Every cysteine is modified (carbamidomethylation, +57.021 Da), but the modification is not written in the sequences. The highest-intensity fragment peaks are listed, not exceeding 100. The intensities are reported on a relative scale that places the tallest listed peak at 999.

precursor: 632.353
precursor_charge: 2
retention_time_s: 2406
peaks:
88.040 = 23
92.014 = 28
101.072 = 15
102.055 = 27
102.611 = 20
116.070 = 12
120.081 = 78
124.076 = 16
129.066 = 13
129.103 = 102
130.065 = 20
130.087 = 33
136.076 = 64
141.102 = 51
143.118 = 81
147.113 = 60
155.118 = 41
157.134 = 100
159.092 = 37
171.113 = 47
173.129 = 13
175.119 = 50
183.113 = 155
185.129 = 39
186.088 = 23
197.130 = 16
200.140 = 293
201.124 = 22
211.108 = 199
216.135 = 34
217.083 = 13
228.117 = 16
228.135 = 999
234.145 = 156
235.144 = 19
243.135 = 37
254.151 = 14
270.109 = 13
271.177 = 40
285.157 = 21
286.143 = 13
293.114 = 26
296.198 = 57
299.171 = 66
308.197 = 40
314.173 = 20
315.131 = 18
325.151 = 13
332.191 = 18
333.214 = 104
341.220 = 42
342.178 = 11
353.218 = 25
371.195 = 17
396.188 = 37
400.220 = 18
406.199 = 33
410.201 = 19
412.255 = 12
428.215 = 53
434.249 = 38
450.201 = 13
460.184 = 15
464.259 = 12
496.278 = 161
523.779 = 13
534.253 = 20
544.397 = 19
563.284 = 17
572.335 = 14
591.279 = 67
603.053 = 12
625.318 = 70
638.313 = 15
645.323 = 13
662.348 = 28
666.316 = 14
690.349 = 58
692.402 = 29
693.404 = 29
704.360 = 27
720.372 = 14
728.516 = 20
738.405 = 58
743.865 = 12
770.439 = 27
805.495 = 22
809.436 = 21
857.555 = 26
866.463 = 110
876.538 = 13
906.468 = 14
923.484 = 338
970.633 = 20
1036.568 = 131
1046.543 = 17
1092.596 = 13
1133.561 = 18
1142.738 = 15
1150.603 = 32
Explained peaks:
y1+	147.113
y2+	234.145
y3+	333.214
y4+	496.278
y5+	625.318
y6+	738.405
y7+	809.436
y8+	866.463
y9+	923.484
y10+	1036.568
y11+	1150.603
b2+	228.135
b3+	341.220
y1-H2O+	129.103
y1-NH3+	130.087
y2-H2O+	216.135
b2-NH3+	211.108
a2+	200.140
int(GA-CO)	101.072
int(GA)	129.066
int(IG-CO)	143.118
int(AL-CO)	157.134
int(IG)	171.113
int(AL)	185.129
int(GGA)	186.088
int(LE)	243.135
int(NIG)	285.157
int(EY)	293.114
int(IGGA)	299.171
int(ALE)	314.173
int(NIGG)	342.178
int(GALE)	371.195
int(LEY)	406.199
imm. E	102.055
imm. Y	136.076
What it could be: {"INIGGALEYVSK": 0.99}
Mods: none; Formula: C57H94N14O18; Calculated monoisotopic mass: 1262.6871 Da; Intensity explained: 68%; Backbone bonds with an ion: 11 of 11; Observed mass: 1262.691 Da

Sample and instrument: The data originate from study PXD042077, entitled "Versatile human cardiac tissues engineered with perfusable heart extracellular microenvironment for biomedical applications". This sample is of Sus scrofa domesticus origin. Sample details: material: decellularized heart extracellular matrix hydrogel. The proteins had been digested by trypsin. Measured on Q Exactive HF (HCD).